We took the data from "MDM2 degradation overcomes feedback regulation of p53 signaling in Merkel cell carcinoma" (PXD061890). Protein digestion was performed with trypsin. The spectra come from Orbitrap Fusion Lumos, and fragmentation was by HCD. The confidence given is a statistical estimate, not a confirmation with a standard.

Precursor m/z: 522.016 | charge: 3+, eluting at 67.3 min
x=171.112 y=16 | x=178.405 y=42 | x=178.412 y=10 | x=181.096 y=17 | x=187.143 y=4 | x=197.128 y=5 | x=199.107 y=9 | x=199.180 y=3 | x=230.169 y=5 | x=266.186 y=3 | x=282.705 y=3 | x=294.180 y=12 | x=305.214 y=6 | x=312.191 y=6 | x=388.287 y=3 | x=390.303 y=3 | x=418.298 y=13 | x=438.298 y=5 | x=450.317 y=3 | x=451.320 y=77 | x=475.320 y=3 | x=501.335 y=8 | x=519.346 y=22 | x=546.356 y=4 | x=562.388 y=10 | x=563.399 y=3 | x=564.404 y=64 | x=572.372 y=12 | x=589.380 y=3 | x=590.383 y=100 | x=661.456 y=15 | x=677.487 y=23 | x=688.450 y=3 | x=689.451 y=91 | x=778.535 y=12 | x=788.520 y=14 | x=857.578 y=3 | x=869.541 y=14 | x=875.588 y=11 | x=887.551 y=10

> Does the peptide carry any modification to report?
Yes. Reportable: a TMTpro tag on the N-terminus and a TMTpro tag on K9.

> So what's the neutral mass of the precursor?
1563.026 Da [(m/z − 1.00728) × 3].

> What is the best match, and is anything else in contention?
(tmtpro)-TALVLTPLK(tmtpro) [strong, 85%] / (tmtpro)-TLAVLTPLK(tmtpro) [very weak, 10%]

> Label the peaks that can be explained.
{"451.320": "y1", "564.404": "y2", "282.705": "y2^2+", "661.456": "y3", "875.588": "y5", "438.298": "y5^2+", "590.383": "b3", "689.451": "b4", "857.578": "y5-H2O", "572.372": "b3-H2O", "562.388": "a3", "171.112": "int(TP-CO)", "181.096": "int(TP-H2O)", "199.107": "int(TP)", "294.180": "int(LTP-H2O)", "312.191": "int(LTP)", "305.214": "whole tag"}

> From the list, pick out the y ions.
y1, y2, y3 and y5.